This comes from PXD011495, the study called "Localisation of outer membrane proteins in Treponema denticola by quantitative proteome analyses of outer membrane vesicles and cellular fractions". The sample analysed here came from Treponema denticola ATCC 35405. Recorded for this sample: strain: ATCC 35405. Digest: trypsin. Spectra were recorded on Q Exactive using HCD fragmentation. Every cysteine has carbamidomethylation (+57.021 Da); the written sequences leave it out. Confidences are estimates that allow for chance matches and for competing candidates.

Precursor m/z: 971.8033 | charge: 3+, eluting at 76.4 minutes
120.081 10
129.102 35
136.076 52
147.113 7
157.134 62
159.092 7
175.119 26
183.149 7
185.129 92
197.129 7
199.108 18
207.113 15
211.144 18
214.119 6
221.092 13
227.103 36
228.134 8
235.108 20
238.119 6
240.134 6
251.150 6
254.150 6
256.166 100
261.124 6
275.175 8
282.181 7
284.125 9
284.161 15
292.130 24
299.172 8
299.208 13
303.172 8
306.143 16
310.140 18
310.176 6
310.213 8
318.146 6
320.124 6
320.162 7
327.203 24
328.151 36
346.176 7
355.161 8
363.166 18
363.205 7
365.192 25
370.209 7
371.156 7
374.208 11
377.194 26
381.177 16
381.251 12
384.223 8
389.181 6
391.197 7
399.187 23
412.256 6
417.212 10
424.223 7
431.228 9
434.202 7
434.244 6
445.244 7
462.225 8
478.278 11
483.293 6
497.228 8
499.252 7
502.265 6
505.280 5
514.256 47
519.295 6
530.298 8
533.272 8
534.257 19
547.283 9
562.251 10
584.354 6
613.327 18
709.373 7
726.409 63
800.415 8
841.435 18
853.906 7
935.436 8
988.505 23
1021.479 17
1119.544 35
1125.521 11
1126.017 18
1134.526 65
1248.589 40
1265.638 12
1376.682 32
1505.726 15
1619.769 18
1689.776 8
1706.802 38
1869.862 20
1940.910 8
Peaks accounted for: 120.081 imm F, 136.076 imm Y, 157.134 a2, 175.119 y1, 185.129 b2, 197.129 internal-VP, 199.108 internal-PE-28, 207.113 internal-AY-28, 221.092 internal-YG, 227.103 internal-PE, 235.108 internal-AY, 254.150 internal-GVP, 256.166 b3, 292.130 internal-AYG, 299.208 a4, 306.143 internal-AAY, 310.140 internal-PET-18, 320.162 internal-YGV, 327.203 b4, 328.151 internal-PET, 363.166 internal-AAYG, 377.194 y3, 391.197 internal-AYGV, 399.187 internal-PETA, 417.212 internal-YGVP, 497.228 y4-17, 514.256 y4, 519.295 a6, 547.283 b6, 562.251 internal-PETAY, 613.327 y5, 726.409 y6, 841.435 y7, 853.906 y14^2, 935.436 y15^2, 988.505 y8, 1021.479 y17^2, 1119.544 y9, 1125.521 y19-18^2, 1126.017 y19-17^2, 1134.526 y19^2, 1248.589 y10, 1376.682 y11, 1505.726 y12, 1619.769 y13, 1689.776 y14-17, 1706.802 y14, 1869.862 y15, 1940.910 y16
Possible peptides:
1. ALAAYGVPETAYSNEKEMFDLVHAMR: very high, 99%
PTMs: none
Molecular formula: C129H197N33O40S2
Theoretical neutral mass: 2912.3837 Da
Precursor error: +1.5 ppm
Explained intensity: 73%
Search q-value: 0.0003
Protein: Fructose-bisphosphate aldolase class 1 (fda, Q73QV3)
Residues: 29-54
Taxon: Treponema denticola
Order taken from the database: A1-L2, Y5-G6, P8-E9, A24-M25